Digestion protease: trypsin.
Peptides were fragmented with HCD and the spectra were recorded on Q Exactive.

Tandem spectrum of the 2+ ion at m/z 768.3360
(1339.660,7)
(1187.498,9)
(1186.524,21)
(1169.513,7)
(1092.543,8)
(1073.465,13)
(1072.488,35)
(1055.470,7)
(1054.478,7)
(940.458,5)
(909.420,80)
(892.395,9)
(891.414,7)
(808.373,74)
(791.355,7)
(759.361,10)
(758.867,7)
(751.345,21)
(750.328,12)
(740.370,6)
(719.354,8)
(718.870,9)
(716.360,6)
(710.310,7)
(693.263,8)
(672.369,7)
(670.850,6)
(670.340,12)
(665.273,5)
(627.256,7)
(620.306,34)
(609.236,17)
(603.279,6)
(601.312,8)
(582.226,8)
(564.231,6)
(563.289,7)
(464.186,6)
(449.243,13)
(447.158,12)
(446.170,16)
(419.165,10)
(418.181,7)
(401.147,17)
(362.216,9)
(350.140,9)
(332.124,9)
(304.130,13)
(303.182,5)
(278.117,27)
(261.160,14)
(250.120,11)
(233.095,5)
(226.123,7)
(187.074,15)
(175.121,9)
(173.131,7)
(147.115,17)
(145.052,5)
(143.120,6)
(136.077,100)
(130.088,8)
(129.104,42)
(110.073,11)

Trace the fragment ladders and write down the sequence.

The neutral mass is 1534.657 Da for the 2+ precursor at m/z 768.3360.

Take water plus a proton (19.018) as the start and read the y series from the C-terminus:
y1 147.115: +128.097 = K
y2 261.160: +114.045 = N
y4 449.243: +188.083 = a gap consistent with S + T
y5 563.289: +114.046 = N
y6 620.306: +57.017 = G
y7 751.345: +131.039 = M
y8 808.373: +57.028 = G
y9 909.420: +101.047 = T
y10 1072.488: +163.068 = Y
y11 1186.524: +114.036 = N
End of the y ladder to MH+: 349.14 = a gap consistent with W + Y

b series (read from the N-terminus; start 1.007, a proton):
b(n) 187.074: +186.067 = a gap consistent with W, or A + D, or E + G
b(n) 350.140: +163.066 = Y
b(n) 464.186: +114.046 = N
b(n) 627.256: +163.070 = Y

These steps get as far as (186.067 Da)YNYTGMGN(188.083 Da)NK, leaving the gaps open.

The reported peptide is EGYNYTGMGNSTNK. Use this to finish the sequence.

186.067 = EG (calculated 186.064)
188.083 = ST (calculated 188.080)
Whole peptide: calculated 1534.636 Da, measured 1534.657.

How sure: almost certain
Annotation:
129.104  y1-H2O
130.088  y1-NH3
136.077  immonium Y
147.115  y1
187.074  b2
250.120  int(YN-CO)
261.160  y2
278.117  int(YN)
332.124  b3-H2O
350.140  b3
446.170  b4-H2O
447.158  b4-NH3
449.243  y4
464.186  b4
563.289  y5
603.279  y6-NH3
609.236  b5-H2O
620.306  y6
627.256  b5
751.345  y7
791.355  y8-NH3
808.373  y8
891.414  y9-H2O
892.395  y9-NH3
909.420  y9
1054.478  y10-H2O
1055.470  y10-NH3
1072.488  y10
1169.513  y11-NH3
1186.524  y11